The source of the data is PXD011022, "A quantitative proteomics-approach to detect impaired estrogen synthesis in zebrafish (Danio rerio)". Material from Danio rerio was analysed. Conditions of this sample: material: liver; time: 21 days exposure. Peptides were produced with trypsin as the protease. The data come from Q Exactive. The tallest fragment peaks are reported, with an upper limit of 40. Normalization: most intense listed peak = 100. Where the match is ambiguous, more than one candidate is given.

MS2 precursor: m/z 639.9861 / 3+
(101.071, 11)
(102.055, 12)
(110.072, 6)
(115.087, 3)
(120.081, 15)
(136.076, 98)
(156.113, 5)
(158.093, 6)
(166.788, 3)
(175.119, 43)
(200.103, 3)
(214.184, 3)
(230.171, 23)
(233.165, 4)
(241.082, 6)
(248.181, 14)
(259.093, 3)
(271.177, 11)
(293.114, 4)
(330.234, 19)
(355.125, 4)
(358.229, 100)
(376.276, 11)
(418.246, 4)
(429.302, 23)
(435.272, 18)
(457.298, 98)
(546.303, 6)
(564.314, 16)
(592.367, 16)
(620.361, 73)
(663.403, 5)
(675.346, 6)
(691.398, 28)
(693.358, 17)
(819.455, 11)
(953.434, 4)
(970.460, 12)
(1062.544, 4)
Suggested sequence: [+229.1629]-QVYAQENYEEFLR [99%]
Molecular formula: C84[13C]4H129N20[15N]O27; Explained intensity: 93%; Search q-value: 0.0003; Measured neutral mass: 1916.936 Da
Fragment matches: 101.071 is Imm-Q | 102.055 is Imm-E | 120.081 is Imm-F | 136.076 is Imm-Y | 158.093 is y1-NH3 | 175.119 is y1 | 200.103 is int(AQ) | 230.171 is tag ion | 241.082 is int(EE-H2O) | 259.093 is int(EE) | 271.177 is y2-NH3 | 293.114 is int(YE) | 330.234 is a1 | 358.229 is b1 | 418.246 is y3-NH3 | 429.302 is a2 | 435.272 is y3 | 457.298 is b2 | 546.303 is y4-H2O | 564.314 is y4 | 592.367 is a3 | 620.361 is b3 | 663.403 is a4 | 675.346 is y5-H2O | 691.398 is b4 | 693.358 is y5 | 819.455 is b5 | 953.434 is y7-NH3 | 970.460 is y7 | 1062.544 is b7